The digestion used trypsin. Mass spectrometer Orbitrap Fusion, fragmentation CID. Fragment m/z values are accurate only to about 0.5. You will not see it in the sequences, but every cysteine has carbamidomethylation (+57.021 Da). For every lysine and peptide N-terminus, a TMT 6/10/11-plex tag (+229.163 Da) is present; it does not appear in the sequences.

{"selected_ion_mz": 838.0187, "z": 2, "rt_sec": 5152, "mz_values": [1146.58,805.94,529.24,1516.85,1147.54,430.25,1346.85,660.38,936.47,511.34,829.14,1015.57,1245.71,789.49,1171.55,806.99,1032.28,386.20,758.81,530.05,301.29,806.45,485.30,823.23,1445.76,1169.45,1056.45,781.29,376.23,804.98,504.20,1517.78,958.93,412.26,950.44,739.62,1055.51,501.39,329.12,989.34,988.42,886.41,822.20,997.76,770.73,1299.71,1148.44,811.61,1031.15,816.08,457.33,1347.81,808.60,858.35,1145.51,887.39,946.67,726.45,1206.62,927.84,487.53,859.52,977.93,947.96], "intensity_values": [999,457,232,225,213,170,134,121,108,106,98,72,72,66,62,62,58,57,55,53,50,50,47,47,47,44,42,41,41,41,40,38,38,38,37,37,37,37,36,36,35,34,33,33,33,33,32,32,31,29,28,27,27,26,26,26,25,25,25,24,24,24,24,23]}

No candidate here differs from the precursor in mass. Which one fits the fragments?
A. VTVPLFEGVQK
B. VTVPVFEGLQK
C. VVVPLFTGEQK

VTVPLFEGVQK (A).

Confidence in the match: confident, 99%
Identified fragments: 1146.58 (y8); 529.24 (b3); 1147.54 (y8+i); 430.25 (b2); 1346.85 (y10); 660.38 (y4); 936.47 (y6); 511.34 (b3-H2O); 829.14 (precursor-H2O^2); 1015.57 (b7); 1245.71 (y9); 789.49 (y5); 1171.55 (b9); 530.05 (b3+i); 301.29 (a1); 376.23 (y1); 504.20 (y2); 412.26 (b2-H2O); 501.39 (a3); 329.12 (b1); 886.41 (b6); 1299.71 (b10); 1347.81 (y10+i)